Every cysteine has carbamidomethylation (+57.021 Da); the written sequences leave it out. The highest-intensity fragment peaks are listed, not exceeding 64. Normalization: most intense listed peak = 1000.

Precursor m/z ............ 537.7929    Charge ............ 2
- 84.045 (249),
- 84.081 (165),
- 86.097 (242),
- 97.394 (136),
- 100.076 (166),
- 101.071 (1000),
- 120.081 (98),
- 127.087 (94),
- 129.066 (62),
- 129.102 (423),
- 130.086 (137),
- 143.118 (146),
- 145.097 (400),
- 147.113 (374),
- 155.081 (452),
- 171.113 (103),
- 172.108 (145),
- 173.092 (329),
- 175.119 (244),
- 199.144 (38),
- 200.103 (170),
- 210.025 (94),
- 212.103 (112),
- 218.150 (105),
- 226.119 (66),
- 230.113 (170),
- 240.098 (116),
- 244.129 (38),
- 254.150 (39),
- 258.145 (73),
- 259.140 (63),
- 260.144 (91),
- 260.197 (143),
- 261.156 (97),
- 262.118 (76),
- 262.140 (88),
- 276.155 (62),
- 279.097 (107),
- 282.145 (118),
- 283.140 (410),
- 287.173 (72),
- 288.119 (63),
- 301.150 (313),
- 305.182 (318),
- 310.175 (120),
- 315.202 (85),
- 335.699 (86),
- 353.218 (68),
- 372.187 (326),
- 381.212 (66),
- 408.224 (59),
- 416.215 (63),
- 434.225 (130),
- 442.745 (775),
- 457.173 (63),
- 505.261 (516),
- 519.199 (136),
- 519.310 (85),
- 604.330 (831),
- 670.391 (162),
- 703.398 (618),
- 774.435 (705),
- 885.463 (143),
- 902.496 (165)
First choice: ATQAVVAESAK
Reliability: 0.99
Modifications: none
Elemental formula: C45H79N13O17
Theoretical neutral mass: 1073.5717 Da
Precursor error: -0.4 ppm
Explained intensity: 76%
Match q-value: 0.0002
Source protein: Talin-1 (PLOB_00042157, A0ABN8PF72)
Protein positions: 1185-1195
Taxon: Porites lobata
Observed mass: 1073.571 Da
Peaks accounted for:
101.071: imm Q
604.330: y6
442.745: y9-H2O++
774.435: y8
703.398: y7
505.261: y5
155.081: b2-H2O
129.102: y1-H2O
283.140: b3-H2O
145.097: a2
147.113: y1
173.092: b2
372.187: b4
305.182: y3
301.150: b3
84.045: imm E-H2O
200.103: internal QA
230.113: internal TQ
902.496: y9
84.081: imm K-NH3
143.118: internal AV-CO
172.108: internal QA-CO
885.463: y9-NH3
130.086: y1-NH3
434.225: y4
212.103: internal TQ-H2O
218.150: y2
171.113: internal AV
287.173: y3-H2O
288.119: internal AES
416.215: y4-H2O
199.144: internal VV
244.129: y5-H2O++

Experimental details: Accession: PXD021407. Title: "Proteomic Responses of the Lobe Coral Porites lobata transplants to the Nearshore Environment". Derived from Porites lobata. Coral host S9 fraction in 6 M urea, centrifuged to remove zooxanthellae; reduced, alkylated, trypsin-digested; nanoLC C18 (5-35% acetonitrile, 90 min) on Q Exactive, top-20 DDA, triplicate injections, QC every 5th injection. Sample conditions: material: coral fragment; extract: host S9 post-mitochondrial protein fraction, tryptic digest. The proteins had been digested by trypsin. Note that the data were acquired on Q Exactive with HCD fragmentation.